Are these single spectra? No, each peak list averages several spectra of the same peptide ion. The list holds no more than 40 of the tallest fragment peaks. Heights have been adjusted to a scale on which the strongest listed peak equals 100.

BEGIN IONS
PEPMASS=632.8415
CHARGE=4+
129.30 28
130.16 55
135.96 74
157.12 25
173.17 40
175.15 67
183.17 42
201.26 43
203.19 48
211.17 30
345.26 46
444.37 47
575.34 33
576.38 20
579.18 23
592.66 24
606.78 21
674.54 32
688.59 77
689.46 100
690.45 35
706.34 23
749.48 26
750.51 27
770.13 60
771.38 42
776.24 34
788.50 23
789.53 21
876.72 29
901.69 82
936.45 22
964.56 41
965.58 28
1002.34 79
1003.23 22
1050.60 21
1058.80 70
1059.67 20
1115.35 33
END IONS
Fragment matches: 175.15 = y1, 345.26 = y3, 173.17 = y3++, 444.37 = y4, 575.34 = y5, 689.46 = y6, 788.50 = y7, 901.69 = y15++, 1002.34 = y17++, 1058.80 = y18++, 1115.35 = y19++, 776.24 = y20+++, 203.19 = b2, 157.12 = y1-H2O, 706.34 = y12++ or y18+++, 135.96 = imm Y, 690.45 = y6 isotope
Rank 1: TTPLLSNPHRPSLYYVNMVGIR, 0.99
PTMs: none
Formula: C114H182N32O31S
Explained intensity: 53%

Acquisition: Source organism: Zea mays. Spectra were acquired by HCD fragmentation. Fragment tolerance: 0.5 m/z.